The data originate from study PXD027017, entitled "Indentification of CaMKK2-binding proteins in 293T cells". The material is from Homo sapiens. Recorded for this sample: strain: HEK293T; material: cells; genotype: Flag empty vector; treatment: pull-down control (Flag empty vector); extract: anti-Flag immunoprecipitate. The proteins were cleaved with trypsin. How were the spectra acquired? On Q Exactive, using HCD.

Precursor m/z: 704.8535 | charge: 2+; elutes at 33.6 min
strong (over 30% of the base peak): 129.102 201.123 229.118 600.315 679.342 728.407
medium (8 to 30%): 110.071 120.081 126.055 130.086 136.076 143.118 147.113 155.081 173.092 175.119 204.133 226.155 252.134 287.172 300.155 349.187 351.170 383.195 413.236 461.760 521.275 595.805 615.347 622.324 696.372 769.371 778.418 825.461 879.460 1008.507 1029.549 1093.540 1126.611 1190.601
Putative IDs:
* DIATETVGTGIM(+15.99)GK, very strong, 99%
Matched intensity: 55% | Bonds covered: 11 of 13 | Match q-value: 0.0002 | From protein: Inositol polyphosphate 5-phosphatase OCRL (OCRL, Q01968) | Taxon: Homo sapiens | Residues the ladder does not order: D1-I2, G10-I11
Annotated peaks: {"y1-18": 129.102, "y1-17": 130.086, "y1": 147.113, "int(AT-18)": 155.081, "int(AT)": 173.092, "a2": 201.123, "y2": 204.133, "b2": 229.118, "y3-64": 287.172, "b3": 300.155, "y3": 351.170, "b4-18": 383.195, "y5": 521.275, "y7-64": 615.347, "y6": 622.324, "y7": 679.342, "b8-18": 769.371, "y8": 778.418, "y9": 879.460, "y10": 1008.507}